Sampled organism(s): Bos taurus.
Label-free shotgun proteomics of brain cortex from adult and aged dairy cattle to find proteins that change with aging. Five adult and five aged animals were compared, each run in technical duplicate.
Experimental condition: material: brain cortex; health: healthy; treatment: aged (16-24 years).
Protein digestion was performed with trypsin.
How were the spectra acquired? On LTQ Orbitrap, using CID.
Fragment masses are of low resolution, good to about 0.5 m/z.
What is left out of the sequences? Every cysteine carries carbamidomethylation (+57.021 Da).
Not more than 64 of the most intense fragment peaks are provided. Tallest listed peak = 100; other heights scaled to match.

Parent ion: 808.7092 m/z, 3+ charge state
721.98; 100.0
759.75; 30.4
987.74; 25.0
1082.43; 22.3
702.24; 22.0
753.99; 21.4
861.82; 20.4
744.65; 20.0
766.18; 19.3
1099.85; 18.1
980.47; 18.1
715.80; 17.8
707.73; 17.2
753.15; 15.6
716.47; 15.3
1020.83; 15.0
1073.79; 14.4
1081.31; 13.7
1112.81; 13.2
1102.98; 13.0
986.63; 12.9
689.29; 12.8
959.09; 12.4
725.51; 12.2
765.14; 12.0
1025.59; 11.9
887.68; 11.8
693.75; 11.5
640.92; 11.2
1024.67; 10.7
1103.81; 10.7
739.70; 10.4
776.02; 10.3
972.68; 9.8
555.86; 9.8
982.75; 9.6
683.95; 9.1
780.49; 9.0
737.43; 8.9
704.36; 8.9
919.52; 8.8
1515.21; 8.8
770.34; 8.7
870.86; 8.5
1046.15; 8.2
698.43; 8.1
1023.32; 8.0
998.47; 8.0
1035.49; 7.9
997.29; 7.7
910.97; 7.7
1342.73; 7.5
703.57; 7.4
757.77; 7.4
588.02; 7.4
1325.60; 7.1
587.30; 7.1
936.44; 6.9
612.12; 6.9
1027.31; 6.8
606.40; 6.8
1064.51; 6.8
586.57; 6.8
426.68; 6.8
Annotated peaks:
721.98 → b(19)^3+
759.75 → b(20)^3+
1082.43 → b(19)^2+
702.24 → b(6)
861.82 → y(15)^2+
980.47 → y(8)
1081.31 → y(9)
1112.81 → y(19)^2+
986.63 → b(9)
765.14 → y(6)
683.95 → b(18)^3+
919.52 → y(16)^2+
1325.60 → y(11)
587.30 → b(5)
1064.51 → y(9)-NH3
Possible peptides: {"TVETRDGQVIN(deam)ETSQHHDDLE": 0.45, "TVETRDGQVINETSQHHDDLE at M+1": 0.30, "TVETRDGQVINETSQ(deam)HHDDLE": 0.15}
Source protein: Vimentin (VIM, P48616); Location: 446-466; Protein's organism: Bos taurus; Neutral mass: 2423.106 Da